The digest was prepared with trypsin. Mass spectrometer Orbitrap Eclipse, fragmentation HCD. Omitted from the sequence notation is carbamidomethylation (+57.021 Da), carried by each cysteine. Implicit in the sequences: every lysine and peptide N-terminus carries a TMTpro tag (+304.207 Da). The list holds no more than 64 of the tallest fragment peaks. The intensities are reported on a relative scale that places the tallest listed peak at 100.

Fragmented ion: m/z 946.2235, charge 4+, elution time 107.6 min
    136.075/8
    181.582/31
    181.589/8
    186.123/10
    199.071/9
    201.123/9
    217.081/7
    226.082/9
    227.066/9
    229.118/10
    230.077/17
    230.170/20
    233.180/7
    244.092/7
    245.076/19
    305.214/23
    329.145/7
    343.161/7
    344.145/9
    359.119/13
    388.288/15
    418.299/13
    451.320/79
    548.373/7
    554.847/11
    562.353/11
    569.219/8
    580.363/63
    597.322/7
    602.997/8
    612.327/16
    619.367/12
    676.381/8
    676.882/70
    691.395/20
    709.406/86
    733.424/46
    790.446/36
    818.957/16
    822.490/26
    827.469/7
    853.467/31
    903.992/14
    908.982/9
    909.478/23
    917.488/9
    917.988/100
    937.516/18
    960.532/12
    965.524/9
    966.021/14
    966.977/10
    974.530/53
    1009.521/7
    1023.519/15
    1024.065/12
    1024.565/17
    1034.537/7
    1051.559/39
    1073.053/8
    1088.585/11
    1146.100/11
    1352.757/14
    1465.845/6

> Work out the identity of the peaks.
DI-CO internal (201.123) | ED-CO internal (217.081) | EN-H2O internal (226.082) | ED-H2O internal (227.066) | DI internal (229.118) | ND internal (230.077) | EN internal (244.092) | ED internal (245.076) | whole tag (305.214) | VND internal (329.145) | DIN internal (343.161) | VED internal (344.145) | DEN internal (359.119) | b1 (418.299) | y1 (451.320) | b4++ (554.847) | y2-H2O (562.353) | y2 (580.363) | b5++ (619.367) | b6++ (676.882) | y3-H2O (691.395) | y3 (709.406) | b7++ (733.424) | b8++ (790.446) | b9++ (818.957) | y4 (822.490) | b10-H3PO4++ (853.467) | b11-H3PO4++ (917.988) | y5 (937.516) | b11++ (966.977) | b12-H3PO4++ (974.530) | b12++ (1023.519) | b13-H3PO4++ (1024.065) | b13-H3PO4++ iso1 (1024.565) | y6-NH3 (1034.537) | y6 (1051.559) | b13++ (1073.053) | b14-H3PO4++ (1088.585) | b15-H3PO4++ (1146.100) | b6 (1352.757) | b7 (1465.845)

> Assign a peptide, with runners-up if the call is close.
IKEEEDINGS[Phospho]EIVEDENVNDIEEK
ID confidence: 99%

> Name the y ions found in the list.
y1, y2, y3, y4, y5 and y6.